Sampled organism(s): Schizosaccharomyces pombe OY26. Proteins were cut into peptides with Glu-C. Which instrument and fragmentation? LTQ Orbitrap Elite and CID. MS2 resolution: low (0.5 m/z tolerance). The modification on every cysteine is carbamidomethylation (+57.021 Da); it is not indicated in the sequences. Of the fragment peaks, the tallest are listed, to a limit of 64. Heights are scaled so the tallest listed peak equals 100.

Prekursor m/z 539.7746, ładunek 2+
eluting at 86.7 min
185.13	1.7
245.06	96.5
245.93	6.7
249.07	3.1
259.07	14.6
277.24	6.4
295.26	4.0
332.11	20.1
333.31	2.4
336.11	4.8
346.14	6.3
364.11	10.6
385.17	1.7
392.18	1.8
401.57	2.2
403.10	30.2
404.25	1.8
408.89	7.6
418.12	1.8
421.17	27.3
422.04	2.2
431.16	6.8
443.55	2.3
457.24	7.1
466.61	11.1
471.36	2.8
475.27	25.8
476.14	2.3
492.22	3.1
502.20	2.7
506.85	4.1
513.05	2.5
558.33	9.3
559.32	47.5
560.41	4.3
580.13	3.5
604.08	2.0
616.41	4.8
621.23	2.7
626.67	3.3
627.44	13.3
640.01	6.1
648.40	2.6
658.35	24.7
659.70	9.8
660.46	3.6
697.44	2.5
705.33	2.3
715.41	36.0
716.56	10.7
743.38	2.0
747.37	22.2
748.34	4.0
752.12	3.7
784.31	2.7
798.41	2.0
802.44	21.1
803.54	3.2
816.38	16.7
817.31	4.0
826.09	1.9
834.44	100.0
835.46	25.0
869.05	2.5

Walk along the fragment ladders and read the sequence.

The precursor at m/z 539.7746, charge 2+, has a neutral mass of 1077.535 Da.

Take water plus a proton (19.018) as the start and read the y series from the C-terminus:
y2 245.06: +226.04 = a gap that fits E + P, or L/I + L/I (order open)
y3 332.11: +87.05 = S
y4 431.16: +99.05 = V
y5 559.32: +128.16 = K/Q
y6 658.35: +99.03 = V
y7 715.41: +57.06 = G
y8 802.44: +87.03 = S
What remains between the final y ion and the whole peptide (MH+)? 276.10 = a gap that fits E + F, or E + M(+15.99), or L/I + Y (order open)

In the b series, reading runs from the N-terminus and begins at a proton (1.007):
b2 277.24: +276.23 = a gap that fits E + F, or E + M(+15.99), or L/I + Y (order open)
b3 364.11: +86.87 = S
b4 421.17: +57.06 = G
b6 648.40: +227.23 = a gap that fits A + R, or K/Q + V, or L/I + N (order open)
b7 747.37: +98.97 = V
b8 834.44: +87.07 = S
Interval from the last b ion to the full peptide (MH+ less H2O): 226.09 = a gap that fits E + P, or L/I + L/I (order open)

Combined: {276.23}SGV(K/Q)VS{226.04}. These steps give only the mass of each gap.

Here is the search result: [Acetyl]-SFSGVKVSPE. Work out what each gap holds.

Gap 276.23 -> [Acetyl]-SF (276.111)
Gap 226.04 -> PE (226.095)
Whole peptide: calculated 1077.534 Da, measured 1077.535.

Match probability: 0.99
Fragment annotation: 245.06 y2, 332.11 y3, 431.16 y4, 559.32 y5, 658.35 y6, 715.41 y7, 802.44 y8, 475.27 y9++, 277.24 b2, 364.11 b3, 421.17 b4, 648.40 b6, 747.37 b7, 834.44 b8, 697.44 y7-H2O, 784.31 y8-H2O, 259.07 b2-H2O, 346.14 b3-H2O, 403.10 b4-H2O, 502.20 b5-H2O, 816.38 b8-H2O, 249.07 a2, 336.11 a3, 492.22 a5, 404.25 b4-H2O iso1, 422.04 b4 iso1, 560.41 y5 iso1, 716.56 y7 iso1, 748.34 b7 iso1, 803.54 y8 iso1, 835.46 b8 iso1